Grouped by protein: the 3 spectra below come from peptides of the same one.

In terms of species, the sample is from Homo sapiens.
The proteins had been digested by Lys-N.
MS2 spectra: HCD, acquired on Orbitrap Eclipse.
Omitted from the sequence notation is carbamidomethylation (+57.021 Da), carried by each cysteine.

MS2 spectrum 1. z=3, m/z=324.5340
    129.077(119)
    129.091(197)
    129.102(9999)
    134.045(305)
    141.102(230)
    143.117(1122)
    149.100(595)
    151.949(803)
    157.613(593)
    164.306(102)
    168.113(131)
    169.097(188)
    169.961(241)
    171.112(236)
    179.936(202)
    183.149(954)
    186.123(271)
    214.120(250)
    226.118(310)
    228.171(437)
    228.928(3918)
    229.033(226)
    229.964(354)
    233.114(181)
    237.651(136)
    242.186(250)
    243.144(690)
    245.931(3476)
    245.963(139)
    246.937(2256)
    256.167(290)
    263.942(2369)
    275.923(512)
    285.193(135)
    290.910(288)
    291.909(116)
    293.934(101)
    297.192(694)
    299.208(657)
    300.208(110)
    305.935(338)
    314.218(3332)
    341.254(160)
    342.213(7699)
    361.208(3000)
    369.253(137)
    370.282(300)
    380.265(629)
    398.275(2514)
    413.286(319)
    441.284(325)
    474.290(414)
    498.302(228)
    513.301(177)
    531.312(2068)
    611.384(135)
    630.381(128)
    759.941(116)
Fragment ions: 342.213 -> b4 | 314.218 -> a4 | 361.208 -> y3 | 398.275 -> internal VGIK | 531.312 -> y5 | 297.192 -> b7-H2O²⁺ | 243.144 -> b3 | 299.208 -> internal GIK | 474.290 -> y4 | 441.284 -> b5 | 413.286 -> a5 | 226.118 -> b3-NH3 | 134.045 -> y1 | 256.167 -> internal GVV | 186.123 -> b2 | 214.120 -> internal GGV | 498.302 -> b6 | 169.097 -> b2-NH3 | 233.114 -> y2 | 513.301 -> y5-H2O | 341.254 -> internal IKV | 237.651 -> y4²⁺ | 611.384 -> b7 | 168.113 -> b2-H2O | 630.381 -> y6
Ranked matches:
* KGGVVGIKVD 99%

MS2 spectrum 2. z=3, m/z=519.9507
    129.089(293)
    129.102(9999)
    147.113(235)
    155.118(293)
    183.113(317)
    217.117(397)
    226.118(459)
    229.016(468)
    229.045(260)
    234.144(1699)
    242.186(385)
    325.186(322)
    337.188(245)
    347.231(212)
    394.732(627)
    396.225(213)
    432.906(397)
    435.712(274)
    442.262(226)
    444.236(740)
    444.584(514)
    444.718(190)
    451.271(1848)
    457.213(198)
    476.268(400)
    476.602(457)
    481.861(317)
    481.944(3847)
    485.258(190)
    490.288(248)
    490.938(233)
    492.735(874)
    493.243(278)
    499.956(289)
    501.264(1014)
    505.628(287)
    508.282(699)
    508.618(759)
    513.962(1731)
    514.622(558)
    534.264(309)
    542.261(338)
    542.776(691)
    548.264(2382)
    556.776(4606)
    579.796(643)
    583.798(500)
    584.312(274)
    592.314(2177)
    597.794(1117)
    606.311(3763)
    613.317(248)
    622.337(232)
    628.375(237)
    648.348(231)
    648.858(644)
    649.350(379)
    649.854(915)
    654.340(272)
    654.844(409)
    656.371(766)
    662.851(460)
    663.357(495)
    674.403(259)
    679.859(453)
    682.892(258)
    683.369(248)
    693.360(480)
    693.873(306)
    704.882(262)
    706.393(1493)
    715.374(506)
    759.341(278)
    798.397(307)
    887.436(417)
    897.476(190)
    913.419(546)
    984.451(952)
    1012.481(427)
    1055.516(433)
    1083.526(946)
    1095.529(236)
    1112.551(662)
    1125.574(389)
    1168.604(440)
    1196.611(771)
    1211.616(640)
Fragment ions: 556.776 -> b10²⁺ | 606.311 -> b11²⁺ | 548.264 -> b10-NH3²⁺ | 234.144 -> y2 | 597.794 -> b11-NH3²⁺ | 1112.551 -> b10 | 1211.616 -> b11 | 715.374 -> y13²⁺ | 663.357 -> b12²⁺ M+1 | 662.851 -> b12²⁺ | 679.859 -> y12²⁺ | 887.436 -> b8 | 654.844 -> b12-NH3²⁺ M+1 | 217.117 -> y2-NH3 | 325.186 -> internal PQV | 183.113 -> b2-NH3 | 435.712 -> b8-NH3²⁺ | 654.340 -> b12-NH3²⁺ | 1095.529 -> b10-NH3 | 622.337 -> y11²⁺ | 347.231 -> y3
Ranked matches:
* KADDGRPFPQVIKS 99%

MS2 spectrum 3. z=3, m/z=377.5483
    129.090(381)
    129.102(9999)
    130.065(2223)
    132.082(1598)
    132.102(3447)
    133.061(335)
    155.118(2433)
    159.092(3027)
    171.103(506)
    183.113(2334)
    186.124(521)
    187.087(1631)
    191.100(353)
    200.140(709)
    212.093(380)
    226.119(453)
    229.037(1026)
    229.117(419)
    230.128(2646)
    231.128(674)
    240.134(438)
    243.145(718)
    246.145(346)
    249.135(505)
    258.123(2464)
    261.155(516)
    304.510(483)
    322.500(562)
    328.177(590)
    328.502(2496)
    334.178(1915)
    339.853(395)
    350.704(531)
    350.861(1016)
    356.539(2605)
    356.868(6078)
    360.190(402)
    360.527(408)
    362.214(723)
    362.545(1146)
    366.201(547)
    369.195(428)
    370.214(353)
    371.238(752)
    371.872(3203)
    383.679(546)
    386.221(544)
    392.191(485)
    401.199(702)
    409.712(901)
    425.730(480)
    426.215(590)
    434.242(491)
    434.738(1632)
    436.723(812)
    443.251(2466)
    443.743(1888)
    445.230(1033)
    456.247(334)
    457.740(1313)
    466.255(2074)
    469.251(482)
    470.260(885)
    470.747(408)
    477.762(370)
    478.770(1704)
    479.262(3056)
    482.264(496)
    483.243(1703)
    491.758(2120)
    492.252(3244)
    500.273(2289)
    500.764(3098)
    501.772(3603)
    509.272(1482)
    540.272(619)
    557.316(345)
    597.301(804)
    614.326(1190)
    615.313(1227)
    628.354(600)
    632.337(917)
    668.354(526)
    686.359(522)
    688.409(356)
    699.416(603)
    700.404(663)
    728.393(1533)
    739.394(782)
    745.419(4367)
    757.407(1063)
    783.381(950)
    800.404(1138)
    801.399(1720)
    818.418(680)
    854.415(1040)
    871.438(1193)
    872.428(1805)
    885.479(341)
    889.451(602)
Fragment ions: 745.419 -> y7 | 501.772 -> y9²⁺ | 132.102 -> y1 | 371.872 -> parent-NH3³⁺ | 159.092 -> Imm-W | 443.251 -> b8²⁺ | 183.113 -> b2-NH3 | 500.273 -> b9²⁺ | 491.758 -> b9-NH3²⁺ | 466.255 -> y8²⁺ | 483.243 -> b5-NH3 | 434.738 -> b8-NH3²⁺ | 728.393 -> y7-NH3 | 457.740 -> y8-NH3²⁺ | 371.238 -> internal GGKK | 243.145 -> internal GGK | 200.140 -> b2 | 628.354 -> b6 | 426.215 -> b4-NH3 | 386.221 -> b3 | 434.242 -> b8-H2O²⁺ | 369.195 -> b3-NH3 | 229.117 -> y2-NH3 | 688.409 -> y6 | 370.214 -> b7-NH3²⁺ | 246.145 -> y2 | 885.479 -> b8
Ranked matches:
* KAWGGKKENL 99%

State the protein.
Fructose-bisphosphate aldolase A (ALDOA, P04075).

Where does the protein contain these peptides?
KADDGRPFPQVIKS (87-100), KGGVVGIKVD (101-110), KAWGGKKENL (312-321).

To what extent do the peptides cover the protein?
The sequence coverage is 34 of 364 residues, equal to 9%.